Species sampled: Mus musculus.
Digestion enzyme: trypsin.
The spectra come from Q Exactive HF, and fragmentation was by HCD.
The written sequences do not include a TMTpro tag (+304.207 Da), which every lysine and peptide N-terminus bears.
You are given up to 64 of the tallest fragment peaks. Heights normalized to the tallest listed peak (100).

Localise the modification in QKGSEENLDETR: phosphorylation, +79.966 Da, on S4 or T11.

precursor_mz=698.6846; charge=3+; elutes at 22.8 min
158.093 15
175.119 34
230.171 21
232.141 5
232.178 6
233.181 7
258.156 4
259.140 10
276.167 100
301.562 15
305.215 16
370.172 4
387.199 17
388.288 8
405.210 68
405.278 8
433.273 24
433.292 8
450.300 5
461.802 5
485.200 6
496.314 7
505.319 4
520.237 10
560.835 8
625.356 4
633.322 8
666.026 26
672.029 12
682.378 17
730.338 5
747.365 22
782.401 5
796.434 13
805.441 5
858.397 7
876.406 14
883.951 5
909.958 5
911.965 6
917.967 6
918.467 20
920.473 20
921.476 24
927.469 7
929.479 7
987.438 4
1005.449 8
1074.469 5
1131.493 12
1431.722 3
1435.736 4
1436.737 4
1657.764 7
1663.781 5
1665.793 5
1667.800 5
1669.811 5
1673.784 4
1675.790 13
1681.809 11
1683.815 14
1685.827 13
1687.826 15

The modification resides on S4; written in full, QKGS(ph)EENLDETR. Judged by y2+ at 276.167, y3+ at 405.210 and y6+ at 747.365, the fit is to S4 and not to T11.

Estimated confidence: 0.99
Peak identities: 158.093 -> y1-NH3+, 175.119 -> y1+, 258.156 -> y2-H2O+, 259.140 -> y2-NH3+, 276.167 -> y2+, 305.215 -> whole tag, 387.199 -> y3-H2O+, 405.210 -> y3+, 405.278 -> a1+, 433.273 -> b1+, 433.292 -> b2++, 461.802 -> b3++, 496.314 -> b4-H3PO4++, 520.237 -> y4+, 560.835 -> b5-H3PO4++, 625.356 -> b6-H3PO4++, 633.322 -> y5+, 666.026 -> p-H3PO4+++, 682.378 -> b7-H3PO4++, 730.338 -> y6-NH3+, 747.365 -> y6+, 782.401 -> y11-H3PO4++, 796.434 -> b9-H3PO4++, 858.397 -> y7-H2O+, 876.406 -> y7+, 987.438 -> y8-H2O+, 1005.449 -> y8+, 1074.469 -> y9-H3PO4+, 1131.493 -> y10-H3PO4+